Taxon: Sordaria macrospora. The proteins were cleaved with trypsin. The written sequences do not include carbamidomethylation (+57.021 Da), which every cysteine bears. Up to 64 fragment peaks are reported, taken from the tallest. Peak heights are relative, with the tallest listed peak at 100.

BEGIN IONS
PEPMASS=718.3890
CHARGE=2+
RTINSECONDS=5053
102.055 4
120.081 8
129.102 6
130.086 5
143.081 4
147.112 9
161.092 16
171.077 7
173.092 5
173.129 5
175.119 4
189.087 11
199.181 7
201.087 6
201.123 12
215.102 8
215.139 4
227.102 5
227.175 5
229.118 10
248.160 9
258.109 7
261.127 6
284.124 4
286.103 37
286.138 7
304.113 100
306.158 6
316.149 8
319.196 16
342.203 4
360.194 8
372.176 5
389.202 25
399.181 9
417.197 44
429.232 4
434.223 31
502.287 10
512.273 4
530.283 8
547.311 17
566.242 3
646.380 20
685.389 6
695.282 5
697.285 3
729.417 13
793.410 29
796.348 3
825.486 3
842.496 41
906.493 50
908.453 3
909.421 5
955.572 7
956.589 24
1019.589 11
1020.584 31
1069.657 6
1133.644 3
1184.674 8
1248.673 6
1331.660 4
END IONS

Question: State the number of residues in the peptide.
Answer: A total of 13 residues.

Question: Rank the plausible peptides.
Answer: TSDLILM[+15.9949]VLDATK - 99%

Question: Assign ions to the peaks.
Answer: 147.112 y1+ | 248.160 y2+ | 319.196 y3+ | 434.223 y4+ | 547.311 y5+ | 646.380 y6+ | 793.410 y7+ | 906.493 y8+ | 189.087 b2+ | 304.113 b3+ | 417.197 b4+ | 530.283 b5+ | 129.102 y1-H2O+ | 130.086 y1-NH3+ | 729.417 y7-CH4SO+ | 842.496 y8-CH4SO+ | 171.077 b2-H2O+ | 286.103 b3-H2O+ | 512.273 b5-H2O+ | 161.092 a2+ | 389.202 a4+ | 502.287 a5+ | 173.092 internal-AT | 199.181 internal-LI-CO | 201.123 internal-DL-CO | 227.175 internal-LI | 229.118 internal-DL | 261.127 internal-LM[+15.9949] | 316.149 internal-SDL | 342.203 internal-DLI | 360.194 internal-LM[+15.9949]V | 429.232 internal-SDLI

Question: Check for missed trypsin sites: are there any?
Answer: It has none.